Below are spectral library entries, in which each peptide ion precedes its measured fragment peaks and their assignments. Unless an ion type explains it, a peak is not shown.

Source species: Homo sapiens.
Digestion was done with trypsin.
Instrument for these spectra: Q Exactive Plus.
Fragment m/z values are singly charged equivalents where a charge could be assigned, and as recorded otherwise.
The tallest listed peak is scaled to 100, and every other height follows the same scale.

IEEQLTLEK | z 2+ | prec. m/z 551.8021
{84.04, 22} <E-H2O immonium>,{84.08, 67} <K-NH3 immonium>,{86.10, 100} <L/I immonium>,{101.07, 10} <Q immonium>,{102.06, 27} <E immonium>,{129.10, 52} <y1-H2O>,
{130.09, 45} <y1-NH3>,{147.11, 55} <y1>,{215.14, 29} <a2>,{243.13, 15} <b2>,{276.15, 7} <y2>,{389.24, 7} <y3>,
{490.29, 9} <y4>,{860.47, 7} <y7>
Conf.: 0.99

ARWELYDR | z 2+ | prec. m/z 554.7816
{157.11, 6} <y1-H2O>,{158.09, 24} <y1-NH3>,{159.09, 17} <W immonium>,{175.12, 100} <y1>,{211.12, 27} <b2-NH3>,{228.15, 8} <b2>,
{273.12, 7} <y2-NH3>,{453.21, 11} <y3>,{543.27, 16} <b4>,{566.29, 13} <y4>,{628.36, 7} <a5>,{656.36, 12} <b5>,
{695.34, 16} <y5>,{881.42, 48} <y6>,{934.45, 40} <b7>,{1020.49, 7} <y7-NH3>
Conf.: 0.99